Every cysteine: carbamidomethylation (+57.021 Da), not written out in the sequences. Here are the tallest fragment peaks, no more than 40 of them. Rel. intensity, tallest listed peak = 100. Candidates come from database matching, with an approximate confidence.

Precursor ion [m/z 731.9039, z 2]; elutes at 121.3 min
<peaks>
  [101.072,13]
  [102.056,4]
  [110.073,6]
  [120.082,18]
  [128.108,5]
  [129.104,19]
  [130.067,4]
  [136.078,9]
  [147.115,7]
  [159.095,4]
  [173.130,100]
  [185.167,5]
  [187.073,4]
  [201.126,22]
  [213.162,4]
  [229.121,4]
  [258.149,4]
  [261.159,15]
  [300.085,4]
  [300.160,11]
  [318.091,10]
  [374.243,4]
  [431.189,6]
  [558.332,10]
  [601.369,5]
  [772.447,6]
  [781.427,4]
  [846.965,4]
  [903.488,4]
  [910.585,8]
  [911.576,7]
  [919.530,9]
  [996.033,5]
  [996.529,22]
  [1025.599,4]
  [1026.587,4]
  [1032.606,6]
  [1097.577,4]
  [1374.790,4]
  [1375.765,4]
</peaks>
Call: DSDILFTLPNLSK
Confidence: high
Monoisotopic mass: 1461.7715 Da
Intensity explained: 23%
Bond coverage: 6 of 12
Protein match: Glycoprotein integral membrane protein 1 (GINM1, Q9NU53)
Ion assignments:
y1-18 129.104
imm F 120.082
b3 318.091
y5 558.332
y8 919.530
y1 147.115
y7 772.447
y9 1032.606
b3-18 300.085

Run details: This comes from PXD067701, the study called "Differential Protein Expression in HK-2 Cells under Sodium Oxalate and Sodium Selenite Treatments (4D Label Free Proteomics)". The sample analysed here came from Homo sapiens. Experimental condition: strain: HK-2; material: cells. Digestion was done with trypsin. Instrument used: Q Exactive. Fragmentation used: HCD.